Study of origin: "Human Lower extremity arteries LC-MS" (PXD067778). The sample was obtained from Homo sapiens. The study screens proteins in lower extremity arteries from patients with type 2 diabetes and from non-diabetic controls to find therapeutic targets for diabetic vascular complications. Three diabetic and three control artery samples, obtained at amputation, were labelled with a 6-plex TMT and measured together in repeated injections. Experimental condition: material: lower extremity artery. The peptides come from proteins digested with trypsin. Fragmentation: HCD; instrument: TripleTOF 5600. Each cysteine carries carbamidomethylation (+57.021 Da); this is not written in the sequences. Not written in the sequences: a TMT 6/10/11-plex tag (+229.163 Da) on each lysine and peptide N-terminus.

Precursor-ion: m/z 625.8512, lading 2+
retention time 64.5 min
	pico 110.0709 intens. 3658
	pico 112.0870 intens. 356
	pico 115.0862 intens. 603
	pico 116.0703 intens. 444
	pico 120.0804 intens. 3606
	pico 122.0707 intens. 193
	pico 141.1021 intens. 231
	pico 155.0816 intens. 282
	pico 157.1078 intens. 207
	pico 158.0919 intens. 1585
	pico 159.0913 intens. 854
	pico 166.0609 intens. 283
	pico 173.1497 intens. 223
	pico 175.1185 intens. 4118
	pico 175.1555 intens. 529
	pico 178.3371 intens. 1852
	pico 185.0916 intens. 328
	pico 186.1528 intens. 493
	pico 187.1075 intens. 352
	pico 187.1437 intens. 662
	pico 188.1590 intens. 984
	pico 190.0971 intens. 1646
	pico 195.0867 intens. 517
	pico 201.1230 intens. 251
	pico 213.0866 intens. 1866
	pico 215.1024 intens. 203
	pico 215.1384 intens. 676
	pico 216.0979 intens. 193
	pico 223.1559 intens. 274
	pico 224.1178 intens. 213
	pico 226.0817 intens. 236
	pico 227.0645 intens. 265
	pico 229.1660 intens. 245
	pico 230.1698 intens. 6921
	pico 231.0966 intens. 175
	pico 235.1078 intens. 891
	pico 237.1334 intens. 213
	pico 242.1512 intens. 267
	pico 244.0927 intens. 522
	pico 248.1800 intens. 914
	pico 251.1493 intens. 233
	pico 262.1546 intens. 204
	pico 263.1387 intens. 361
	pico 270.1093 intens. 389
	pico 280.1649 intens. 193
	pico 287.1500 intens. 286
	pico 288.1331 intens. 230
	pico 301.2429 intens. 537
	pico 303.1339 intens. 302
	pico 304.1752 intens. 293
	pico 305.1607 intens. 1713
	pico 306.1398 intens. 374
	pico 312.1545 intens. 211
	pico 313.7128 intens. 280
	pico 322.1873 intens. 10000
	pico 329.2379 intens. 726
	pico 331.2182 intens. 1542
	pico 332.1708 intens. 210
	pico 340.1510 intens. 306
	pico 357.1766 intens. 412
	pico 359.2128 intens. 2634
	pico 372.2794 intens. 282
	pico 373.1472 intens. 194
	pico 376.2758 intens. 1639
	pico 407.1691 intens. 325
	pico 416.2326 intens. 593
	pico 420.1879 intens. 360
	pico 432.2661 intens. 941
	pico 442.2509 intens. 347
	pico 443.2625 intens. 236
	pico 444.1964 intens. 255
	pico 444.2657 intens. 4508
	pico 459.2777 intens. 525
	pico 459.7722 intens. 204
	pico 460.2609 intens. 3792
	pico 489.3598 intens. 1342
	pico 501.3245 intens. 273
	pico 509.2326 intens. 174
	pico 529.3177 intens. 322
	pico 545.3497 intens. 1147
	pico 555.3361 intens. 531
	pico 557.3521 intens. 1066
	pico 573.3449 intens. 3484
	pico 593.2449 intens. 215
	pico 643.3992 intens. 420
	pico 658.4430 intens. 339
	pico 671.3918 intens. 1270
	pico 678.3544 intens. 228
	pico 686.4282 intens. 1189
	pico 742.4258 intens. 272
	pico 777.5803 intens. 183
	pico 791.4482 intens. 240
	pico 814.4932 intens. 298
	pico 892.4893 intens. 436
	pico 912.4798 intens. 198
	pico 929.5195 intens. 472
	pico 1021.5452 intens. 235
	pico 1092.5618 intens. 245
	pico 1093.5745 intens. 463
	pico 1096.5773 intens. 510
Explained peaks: y1 +R (175.1185), y2 +F (322.1873), y5 +LQD (678.3544), y6 +L (791.4482), y7 +T (892.4893), b1 +E (359.2128), b2 +T (460.2609), b3 +L (573.3449), b4 +L (686.4282), b5 +Q (814.4932), b6 +D (929.5195), y1-H2O (157.1078), y1-NH3 (158.0919), y2-H2O (304.1752), y2-NH3 (305.1607), y3-NH3 (420.1879), b2-H2O (442.2509), b3-H2O (555.3361), b6-NH3 (912.4798), a1 (331.2182), a2 (432.2661), a3 (545.3497), int. TL-CO (187.1437), int. TL (215.1384), int. QD-CO (216.0979), int. LQ (242.1512), int. QD (244.0927), int. LQD (357.1766), immonium R-NH3 (112.0870), immonium F (120.0804), whole tag (230.1698)
Peptide matches:
1. ETLLQDFR: 99%
Modifications: only the fixed ones
Theoretical neutral mass: 1249.6869 Da
Mass error: +0.7 ppm
Matched intensity: 55%
Bond coverage: 7 of 7
Source protein: Protein AMBP (AMBP, P02760)
Protein positions: 159-166
Neutral mass: 1249.688 Da